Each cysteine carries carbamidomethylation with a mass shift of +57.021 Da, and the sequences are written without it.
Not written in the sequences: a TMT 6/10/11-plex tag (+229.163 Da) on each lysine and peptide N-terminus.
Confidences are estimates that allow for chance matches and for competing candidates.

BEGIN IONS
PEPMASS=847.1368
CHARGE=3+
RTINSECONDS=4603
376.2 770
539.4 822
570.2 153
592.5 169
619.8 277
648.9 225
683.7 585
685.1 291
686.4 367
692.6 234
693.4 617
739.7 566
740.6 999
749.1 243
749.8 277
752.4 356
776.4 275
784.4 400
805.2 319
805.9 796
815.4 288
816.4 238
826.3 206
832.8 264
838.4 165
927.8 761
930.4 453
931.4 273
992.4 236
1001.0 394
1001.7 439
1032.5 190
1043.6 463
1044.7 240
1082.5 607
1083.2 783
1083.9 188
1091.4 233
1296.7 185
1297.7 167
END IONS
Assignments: y(1) +K = 376.2, y(2) +Y = 539.4, y(3) +F = 686.4, y(4) +E = 815.4, y(5) +D = 930.4, y(6) +L = 1043.6, b(9) 2+ = 592.5, b(10) +L = 1296.7, b(10) 2+ = 648.9, b(11) 2+ +S = 692.6, b(12) 2+ +L = 749.1, b(13) 2+ +L = 805.9, b(15) 2+ +DE = 927.8, b(16) 2+ +F = 1001.0, b(17) 2+ +Y = 1082.5, y(5) isotope = 931.4, y(6) isotope = 1044.7, b(10) isotope = 1297.7
Putative IDs:
  GVPILSEEELSLLDEFYK [0.90]
Modifications: only the fixed ones
Formula: C112[13C]8H189N21[15N]2O36
Theoretical neutral mass: 2538.3875 Da
Bond coverage: 9 of 17
Organism: Homo sapiens
Measured neutral mass: 2538.389 Da
Termini: one end was not made by the enzyme
Order not shown by the fragments: G1-E9

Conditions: The sample was taken from Homo sapiens. The study evaluates how the choice of heating temperatures affects the sensitivity of the proteome integral solubility alteration (PISA) thermal shift assay. Human cell line lysate was treated with a ligand (here 10 mM NAD) or control, heated at selected temperatures (52 and 54 °C), and the soluble fractions were compared by TMT-based quantitative proteomics. Experimental condition: material: cell line lysate. Proteins were digested with trypsin. The instrument was Orbitrap Fusion, and the fragmentation method was CID. Fragments were measured at unit resolution, so match them within 0.5 m/z.